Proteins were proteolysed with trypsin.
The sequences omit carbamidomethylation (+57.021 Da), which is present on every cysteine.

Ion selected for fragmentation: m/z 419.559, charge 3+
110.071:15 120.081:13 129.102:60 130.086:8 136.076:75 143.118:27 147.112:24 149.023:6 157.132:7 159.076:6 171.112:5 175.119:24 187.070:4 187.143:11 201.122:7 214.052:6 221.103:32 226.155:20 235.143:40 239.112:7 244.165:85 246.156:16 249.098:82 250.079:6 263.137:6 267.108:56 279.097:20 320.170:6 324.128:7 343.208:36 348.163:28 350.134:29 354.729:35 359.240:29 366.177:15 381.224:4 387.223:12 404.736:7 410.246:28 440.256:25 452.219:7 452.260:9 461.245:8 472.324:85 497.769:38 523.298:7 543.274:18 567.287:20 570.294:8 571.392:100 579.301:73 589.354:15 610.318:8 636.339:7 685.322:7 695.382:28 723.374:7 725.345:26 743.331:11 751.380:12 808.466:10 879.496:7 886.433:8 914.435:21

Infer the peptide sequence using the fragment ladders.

For the precursor at m/z 419.559 in charge state 3+, the neutral mass is 1255.655 Da.

The y ions, taken from the C-terminus, build up from water plus a proton (19.018):
y1 147.112: +128.094 = K
y2 244.165: +97.053 = P
y3 381.224: +137.059 = H
y4 452.260: +71.036 = A
y5 567.287: +115.027 = D
y6 695.382: +128.095 = K
y7 808.466: +113.084 = L/I
y8 879.496: +71.030 = A
Final y -> MH+: 377.17 = a stretch of undetermined residues

Putting the steps together: [377.17 Da]ALKDAHPK. This is not a full sequence. I and L are not distinguished.

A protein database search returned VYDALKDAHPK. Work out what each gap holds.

The gap of 377.17 is VYD, calculated 377.159.
Whole peptide: calculated 1255.656 Da, measured 1255.655.

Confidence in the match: 0.99
Annotated peaks: 244.165: y(2); 136.076: imm. Y; 579.301: y(10)^2; 129.102: y(1)-18; 235.143: a(2); 497.769: y(9)^2; 350.134: internal-YDA; 695.382: y(6); 440.256: y(8)^2; 147.112: y(1); 567.287: y(5); 226.155: y(2)-18; 110.071: imm. H; 808.466: y(7); 452.260: y(4); 130.086: y(1)-17; 570.294: y(10)-18^2; 404.736: y(7)^2; 324.128: internal-DAH; 879.496: y(8); 263.137: b(2); 381.224: y(3)